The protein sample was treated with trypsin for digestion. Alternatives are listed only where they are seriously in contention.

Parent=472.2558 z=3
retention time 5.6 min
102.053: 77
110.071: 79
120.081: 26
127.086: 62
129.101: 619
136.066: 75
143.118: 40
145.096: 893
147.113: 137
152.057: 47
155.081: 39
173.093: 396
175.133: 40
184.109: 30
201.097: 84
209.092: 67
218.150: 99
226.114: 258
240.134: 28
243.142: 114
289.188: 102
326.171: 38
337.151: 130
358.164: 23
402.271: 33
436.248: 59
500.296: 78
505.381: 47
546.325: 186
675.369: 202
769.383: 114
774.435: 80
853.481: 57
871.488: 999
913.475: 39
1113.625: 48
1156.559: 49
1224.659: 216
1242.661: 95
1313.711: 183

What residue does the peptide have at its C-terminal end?
Lysine (K)

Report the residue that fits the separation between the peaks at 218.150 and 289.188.
A difference of 71.038 is observed; it matches alanine (A), residue mass 71.037.

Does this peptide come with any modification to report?
None to report.

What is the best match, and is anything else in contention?
TAENKPVEGSIAAK 99%

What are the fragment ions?
129.101 [y1-H2O], 145.096 [y3++], 147.113 [y1], 155.081 [b2-H2O], 173.093 [b2], 218.150 [y2], 289.188 [y3], 326.171 [internal-PVE], 402.271 [y4], 436.248 [y9++], 500.296 [y10++], 546.325 [y6], 675.369 [y7], 774.435 [y8], 853.481 [y9-H2O], 871.488 [y9], 1113.625 [y11], 1224.659 [y12-H2O], 1242.661 [y12], 1313.711 [y13]

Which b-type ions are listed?
b2.

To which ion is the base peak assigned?
The ion y9 accounts for m/z 871.488: the last 9 residues (PVEGSIAAK), charge 1+.

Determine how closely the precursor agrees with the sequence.
The m/z calculates to 472.2561, so the error is -0.6 ppm.

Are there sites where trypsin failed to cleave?
Missed sites: 0.